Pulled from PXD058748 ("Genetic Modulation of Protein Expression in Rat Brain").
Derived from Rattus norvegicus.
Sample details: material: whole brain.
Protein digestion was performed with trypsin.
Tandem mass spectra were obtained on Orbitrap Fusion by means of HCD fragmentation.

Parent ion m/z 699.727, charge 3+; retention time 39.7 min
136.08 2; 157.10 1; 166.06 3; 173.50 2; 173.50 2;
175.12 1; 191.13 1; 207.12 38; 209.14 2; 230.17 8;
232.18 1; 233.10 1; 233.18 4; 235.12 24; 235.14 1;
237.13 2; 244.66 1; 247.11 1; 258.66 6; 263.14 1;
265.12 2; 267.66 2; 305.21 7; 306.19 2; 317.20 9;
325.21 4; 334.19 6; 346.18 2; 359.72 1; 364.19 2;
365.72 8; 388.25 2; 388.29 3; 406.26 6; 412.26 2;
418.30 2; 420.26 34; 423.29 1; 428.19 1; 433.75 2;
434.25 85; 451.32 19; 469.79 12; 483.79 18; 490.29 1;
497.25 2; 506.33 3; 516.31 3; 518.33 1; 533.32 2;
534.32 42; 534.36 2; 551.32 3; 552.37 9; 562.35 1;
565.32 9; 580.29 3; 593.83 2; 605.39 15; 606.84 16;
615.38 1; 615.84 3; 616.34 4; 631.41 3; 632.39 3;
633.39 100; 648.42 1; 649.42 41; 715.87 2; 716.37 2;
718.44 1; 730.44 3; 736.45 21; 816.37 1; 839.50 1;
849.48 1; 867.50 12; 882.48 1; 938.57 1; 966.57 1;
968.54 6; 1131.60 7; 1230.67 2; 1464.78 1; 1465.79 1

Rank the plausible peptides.
[+304.2071]-TQVPHVYTMSPTK[+304.2071] (0.99)

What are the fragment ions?
633.39,b3
434.25,b5(2+)
534.32,b2
649.42,y3
207.12,int. PH-CO
235.12,int. PH
736.45,y4
451.32,y1
483.79,b6(2+)
606.84,b8-H2O(2+)
605.39,a3
867.50,b5
552.37,y2
565.32,b7(2+)
305.21,cleaved tag
1131.60,y7
968.54,y6
334.19,int. VPH
406.26,b1
616.34,b8(2+) isotope
325.21,y3(2+)
615.84,b8(2+)
516.31,b2-H2O
730.44,b4
631.41,y3-H2O
506.33,a2
136.08,imm. Y
716.37,b10-H2O(2+) isotope
346.18,int. VYT-H2O
715.87,b10-H2O(2+)
1230.67,b8
237.13,int. HV
364.19,int. VYT
209.14,int. HV-CO
265.12,int. YT
497.25,int. PHVY
534.36,y2-H2O
615.38,b3-H2O
849.48,b5-H2O
718.44,y4-H2O
839.50,a5
263.14,int. VY
359.72,y4-H2O(2+)
247.11,int. YT-H2O
1465.79,y10 isotope
235.14,int. VY-CO
1464.78,y10
966.57,b6
233.10,int. TM
938.57,a6

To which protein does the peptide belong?
Ig gamma-1 chain C region (P20759), residues 222 to 234; it is shared, with other genes numbering 1.

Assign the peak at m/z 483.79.
The identity of the m/z 483.79 peak is b6(2+): the first 6 residues (TQVPHV), charge 2+.

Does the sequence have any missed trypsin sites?
Zero.